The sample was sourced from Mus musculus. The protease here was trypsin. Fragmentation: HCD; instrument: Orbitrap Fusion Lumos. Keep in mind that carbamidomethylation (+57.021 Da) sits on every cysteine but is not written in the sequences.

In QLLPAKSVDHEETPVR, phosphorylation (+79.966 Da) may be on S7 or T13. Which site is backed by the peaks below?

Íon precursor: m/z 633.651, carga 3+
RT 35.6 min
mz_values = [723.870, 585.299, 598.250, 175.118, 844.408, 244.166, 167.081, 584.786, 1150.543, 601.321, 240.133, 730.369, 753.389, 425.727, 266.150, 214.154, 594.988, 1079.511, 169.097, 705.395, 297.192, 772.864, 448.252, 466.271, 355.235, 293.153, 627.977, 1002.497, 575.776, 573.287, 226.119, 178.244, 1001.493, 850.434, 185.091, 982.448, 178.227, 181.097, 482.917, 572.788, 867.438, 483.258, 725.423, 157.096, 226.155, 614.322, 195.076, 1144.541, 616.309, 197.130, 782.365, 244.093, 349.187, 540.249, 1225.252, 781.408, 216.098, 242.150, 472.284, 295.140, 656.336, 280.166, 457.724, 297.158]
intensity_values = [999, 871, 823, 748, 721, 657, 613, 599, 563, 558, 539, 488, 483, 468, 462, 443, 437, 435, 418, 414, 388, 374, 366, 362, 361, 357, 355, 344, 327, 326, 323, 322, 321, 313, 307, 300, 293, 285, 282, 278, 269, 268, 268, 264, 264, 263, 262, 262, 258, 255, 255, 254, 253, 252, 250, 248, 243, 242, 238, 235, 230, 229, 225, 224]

b10++ at 585.299, y6 at 730.369 and y8 at 982.448 can be explained by S7 but not by T13. The modified residue is S7: QLLPAKS[+79.9663]VDHEETPVR.

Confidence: almost certain
What each peak is: y1 (175.118), a2 (214.154), b2 (242.150), int. PAK (297.192), b3 (355.235), y4 (472.284), y10-H3PO4++ (575.776), b10++ (585.299), y5 (601.321), p-NH3+++ (627.977), y13-H3PO4++ (723.870), y6 (730.369), y13++ (772.864), y7 (867.438), y8 (982.448), y10-H3PO4 (1150.543)